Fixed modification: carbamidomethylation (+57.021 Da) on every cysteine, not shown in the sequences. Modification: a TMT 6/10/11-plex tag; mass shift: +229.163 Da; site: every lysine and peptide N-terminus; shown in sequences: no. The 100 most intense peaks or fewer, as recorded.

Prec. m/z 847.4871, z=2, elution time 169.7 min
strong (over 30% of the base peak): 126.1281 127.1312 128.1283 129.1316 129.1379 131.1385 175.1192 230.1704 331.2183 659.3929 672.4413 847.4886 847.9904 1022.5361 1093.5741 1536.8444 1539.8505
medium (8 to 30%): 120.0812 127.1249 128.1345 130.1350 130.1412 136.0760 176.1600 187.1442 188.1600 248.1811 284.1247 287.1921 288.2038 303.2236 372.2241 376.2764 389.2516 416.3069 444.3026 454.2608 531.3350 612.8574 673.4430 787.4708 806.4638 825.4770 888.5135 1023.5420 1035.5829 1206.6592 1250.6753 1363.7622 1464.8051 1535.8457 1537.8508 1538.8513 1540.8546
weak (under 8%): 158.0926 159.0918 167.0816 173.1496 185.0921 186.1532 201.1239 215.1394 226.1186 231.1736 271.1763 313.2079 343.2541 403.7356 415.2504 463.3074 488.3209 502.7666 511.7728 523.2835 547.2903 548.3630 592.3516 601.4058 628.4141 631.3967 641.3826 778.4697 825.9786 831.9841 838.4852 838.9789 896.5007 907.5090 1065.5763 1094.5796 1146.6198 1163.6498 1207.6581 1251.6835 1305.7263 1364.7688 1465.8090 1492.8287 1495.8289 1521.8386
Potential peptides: {"TLSQFTDALVTIR": "99%"}
Molecular formula: C73[13C]4H129N18[15N]O23
Calculated monoisotopic mass: 1692.9613 Da
Protein match: [Pyruvate dehydrogenase (acetyl-transferring)] kinase isozyme 2, mitochondrial (PDK2, Q15119)
Location: 108-120
Observed mass: 1692.960 Da
Order not fixed by the main ion series: none
What each peak is:
120.0812: Imm-F
126.1281: reporter
127.1249: reporter
127.1312: reporter
128.1283: reporter
128.1345: reporter
129.1316: reporter
129.1379: reporter
130.1350: reporter
130.1412: reporter
131.1385: reporter
158.0926: y1-NH3
175.1192: y1
187.1442: int. TI-CO
201.1239: int. LS
215.1394: int. TI
230.1704: tag ion
231.1736: tag ion iso1
271.1763: y2-NH3
288.2038: y2
303.2236: a1
331.2183: b1
372.2241: y3-NH3
389.2516: y3
416.3069: a2
444.3026: b2
488.3209: y4
531.3350: b3
601.4058: y5
631.3967: a4
641.3826: b4-H2O
659.3929: b4
672.4413: y6
673.4430: y6 iso1
778.4697: a5
787.4708: y7
806.4638: b5
838.4852: precursor-H2O(2+)
838.9789: precursor-NH3(2+)
847.4886: precursor(2+)
847.9904: precursor(2+) iso1
888.5135: y8
907.5090: b6
1022.5361: b7
1023.5420: b7 iso1
1035.5829: y9
1065.5763: a8
1093.5741: b8
1094.5796: b8 iso1
1146.6198: y10-NH3
1163.6498: y10
1206.6592: b9
1207.6581: b9 iso1
1250.6753: y11
1251.6835: y11 iso1
1305.7263: b10
1363.7622: y12
1364.7688: y12 iso1

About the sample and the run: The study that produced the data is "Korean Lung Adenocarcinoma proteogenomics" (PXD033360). Sample organism: Homo sapiens. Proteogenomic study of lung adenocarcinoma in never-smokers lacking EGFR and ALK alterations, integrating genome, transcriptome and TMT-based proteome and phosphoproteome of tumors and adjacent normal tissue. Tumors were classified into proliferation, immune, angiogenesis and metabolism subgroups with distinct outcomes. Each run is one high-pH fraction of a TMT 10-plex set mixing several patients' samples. Experimental condition: material: lung tissue; clinical group: never-smoker lung adenocarcinoma without EGFR or ALK alteration; extract: tryptic peptides, high-pH reversed-phase fraction, global proteome; fraction: 19. The peptides come from proteins digested with trypsin. Mass spectrometer Q Exactive, fragmentation HCD.